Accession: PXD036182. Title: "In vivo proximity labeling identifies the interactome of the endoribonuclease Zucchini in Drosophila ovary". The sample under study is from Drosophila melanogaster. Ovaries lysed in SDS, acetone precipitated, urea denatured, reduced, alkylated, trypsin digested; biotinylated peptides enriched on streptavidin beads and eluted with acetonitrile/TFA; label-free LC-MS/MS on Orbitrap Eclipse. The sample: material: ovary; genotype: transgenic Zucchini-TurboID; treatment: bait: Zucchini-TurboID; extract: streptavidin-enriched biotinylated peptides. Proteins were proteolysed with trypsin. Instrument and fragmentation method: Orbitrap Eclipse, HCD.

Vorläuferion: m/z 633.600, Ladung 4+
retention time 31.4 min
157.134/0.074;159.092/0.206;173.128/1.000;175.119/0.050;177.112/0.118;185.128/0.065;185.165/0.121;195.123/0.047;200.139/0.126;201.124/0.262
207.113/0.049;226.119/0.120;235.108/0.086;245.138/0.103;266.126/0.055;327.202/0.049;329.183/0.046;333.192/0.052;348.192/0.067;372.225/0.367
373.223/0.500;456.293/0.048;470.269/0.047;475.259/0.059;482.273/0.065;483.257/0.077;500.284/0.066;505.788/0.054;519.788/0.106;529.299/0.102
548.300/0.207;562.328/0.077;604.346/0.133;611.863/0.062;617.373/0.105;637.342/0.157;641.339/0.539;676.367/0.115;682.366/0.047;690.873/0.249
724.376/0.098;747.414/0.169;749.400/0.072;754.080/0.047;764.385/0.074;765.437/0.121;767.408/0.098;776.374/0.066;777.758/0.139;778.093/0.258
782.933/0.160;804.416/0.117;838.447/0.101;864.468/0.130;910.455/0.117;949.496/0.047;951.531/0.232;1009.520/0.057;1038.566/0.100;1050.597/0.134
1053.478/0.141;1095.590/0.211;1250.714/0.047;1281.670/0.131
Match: SIAKEFKYALVWGSSVKHQPQK [99%]
Elemental formula: C118H183N31O31
Explained intensity: 69%
Bond coverage: 16 of 21
Source protein: Guanylate binding protein 128up (128up, P32234)
Location: 328-349
Observed mass: 2530.371 Da
Order not fixed by the main ion series: S1-I2, K4-E5, S15-V16, P20-K22
Explained peaks: 157.134 = internal IA-CO, 159.092 = imm(W), 173.128 = a2, 185.128 = internal IA, 200.139 = internal AK, 201.124 = b2, 207.113 = internal YA-CO, 226.119 = internal QP, 235.108 = internal YA, 266.126 = internal HQ, 329.183 = internal AKE, 348.192 = internal YAL, 372.225 = y3, 475.259 = b8-H2O++, 482.273 = y4-H2O, 483.257 = y4-NH3, 500.284 = y4, 519.788 = b9++, 529.299 = b5, 548.300 = y10++, 637.342 = y5, 641.339 = y11++, 676.367 = b6, 682.366 = y12-NH3++, 690.873 = y12++, 747.414 = b13++, 754.080 = y19+++, 765.437 = y6, 777.758 = y20+++, 778.093 = y20+++ iso1, 782.933 = y14++, 864.468 = y15++, 951.531 = y8, 1038.566 = b9, 1095.590 = y10, 1250.714 = b11, 1281.670 = y11